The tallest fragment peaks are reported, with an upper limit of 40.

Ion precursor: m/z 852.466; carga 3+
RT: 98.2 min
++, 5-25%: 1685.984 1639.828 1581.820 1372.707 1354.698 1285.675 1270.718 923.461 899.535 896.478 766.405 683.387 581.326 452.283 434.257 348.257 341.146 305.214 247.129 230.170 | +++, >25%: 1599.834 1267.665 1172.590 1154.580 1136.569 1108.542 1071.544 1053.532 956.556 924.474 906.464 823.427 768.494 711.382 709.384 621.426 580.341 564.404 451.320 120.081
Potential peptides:
1. [TMTpro]-EFQGGTFTISNLGMFGIK[TMTpro] - secure, 99%
Modified residues: a TMTpro tag on the N-terminus and a TMTpro tag on K18 | Matched intensity: 80% | Source protein: Dihydrolipoyllysine-residue acetyltransferase component of pyruvate dehydrogenase complex, mitochondrial (Dlat, P08461) | Position in protein: 542-559 | Species: Rattus norvegicus | Precursor neutral mass: 2554.376 Da | Residues the ladder does not order: N11-L12
Fragment annotation: {"451.320": "y1", "621.426": "y3", "1154.580": "b8-H2O", "924.474": "b6", "1172.590": "b8", "120.081": "imm F", "768.494": "y4", "956.556": "y6", "709.384": "b3", "1071.544": "b7", "823.427": "b5", "906.464": "b6-H2O", "1599.834": "b12", "1053.532": "b7-H2O", "1267.665": "b9-H2O", "564.404": "y2", "766.405": "b4", "1285.675": "b9", "899.535": "y5", "434.257": "b1", "1372.707": "b10", "1639.828": "b13-NH3", "1354.698": "b10-H2O", "305.214": "intact tag", "896.478": "a6", "581.326": "b2", "1270.718": "y9", "1581.820": "b12-H2O"}

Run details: The material is from Rattus norvegicus. Conditions of this sample: material: hippocampus; time: aged (70 weeks old at start); tmt mix: ethanol gavage and water gavage rats; fraction: 19. Protease: trypsin. MS instrument: Q Exactive HF.